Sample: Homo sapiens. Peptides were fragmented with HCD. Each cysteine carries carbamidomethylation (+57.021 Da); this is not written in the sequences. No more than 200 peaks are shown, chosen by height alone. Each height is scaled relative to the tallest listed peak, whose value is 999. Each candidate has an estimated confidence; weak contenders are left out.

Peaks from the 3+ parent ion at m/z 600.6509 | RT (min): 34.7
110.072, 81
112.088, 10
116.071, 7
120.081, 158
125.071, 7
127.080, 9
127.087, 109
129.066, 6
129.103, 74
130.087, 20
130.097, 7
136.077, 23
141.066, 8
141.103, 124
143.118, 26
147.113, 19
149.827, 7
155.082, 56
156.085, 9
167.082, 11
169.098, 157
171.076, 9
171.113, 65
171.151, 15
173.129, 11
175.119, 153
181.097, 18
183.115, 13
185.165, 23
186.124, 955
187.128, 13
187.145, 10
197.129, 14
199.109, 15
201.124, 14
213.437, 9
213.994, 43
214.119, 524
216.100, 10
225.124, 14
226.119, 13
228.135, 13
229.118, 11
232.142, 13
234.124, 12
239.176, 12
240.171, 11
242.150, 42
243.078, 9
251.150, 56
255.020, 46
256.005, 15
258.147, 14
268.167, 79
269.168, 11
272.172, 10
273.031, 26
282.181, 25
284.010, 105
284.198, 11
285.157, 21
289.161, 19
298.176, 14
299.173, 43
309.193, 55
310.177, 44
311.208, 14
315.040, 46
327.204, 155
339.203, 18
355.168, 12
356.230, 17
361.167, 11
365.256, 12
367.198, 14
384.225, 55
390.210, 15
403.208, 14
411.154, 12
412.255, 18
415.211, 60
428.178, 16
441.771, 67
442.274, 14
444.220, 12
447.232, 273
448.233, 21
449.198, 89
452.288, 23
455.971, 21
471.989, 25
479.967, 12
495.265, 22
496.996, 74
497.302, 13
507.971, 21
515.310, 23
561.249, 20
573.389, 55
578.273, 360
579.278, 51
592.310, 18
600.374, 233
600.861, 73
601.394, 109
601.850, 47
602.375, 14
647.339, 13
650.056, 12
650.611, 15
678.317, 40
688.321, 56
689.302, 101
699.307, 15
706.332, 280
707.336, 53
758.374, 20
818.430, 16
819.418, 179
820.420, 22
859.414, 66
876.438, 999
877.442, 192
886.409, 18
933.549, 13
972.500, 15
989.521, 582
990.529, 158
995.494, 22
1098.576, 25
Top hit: (ac)-LQEGKNVIGLQMGTNR
Assignment confidence: weak
Also possible: LQEGK(ac)NVIGLQMGTNR, very weak
Same sequence; the site is what is uncertain.
Protein's organism: Homo sapiens
Observed mass: 1798.931 Da
Labelled peaks (first sequence): 112.088 -> imm. R-NH3 | 143.118 -> int(IG-CO) | 171.113 -> int(IG) | 175.119 -> y1 | 186.124 -> int(GK) | 187.128 -> int(GK) M+1 | 214.119 -> int(NV) | 216.100 -> int(TN) | 242.150 -> int(LQ) | 284.198 -> int(IGL) | 289.161 -> y2 | 299.173 -> int(GLQ) | 327.204 -> int(NVI) | 384.225 -> int(NVIG) | 390.210 -> y3 | 412.255 -> int(IGLQ) | 447.232 -> y4 | 448.233 -> y4 M+1 | 495.265 -> y9++ | 561.249 -> y5-NH3 | 578.273 -> y5 | 579.278 -> y5 M+1 | 688.321 -> y6-H2O | 689.302 -> y6-NH3 | 706.332 -> y6 | 707.336 -> y6 M+1 | 819.418 -> y7 | 820.420 -> y7 M+1 | 859.414 -> y8-NH3 | 876.438 -> y8 | 877.442 -> y8 M+1 | 972.500 -> y9-NH3 | 989.521 -> y9 | 990.529 -> y9 M+1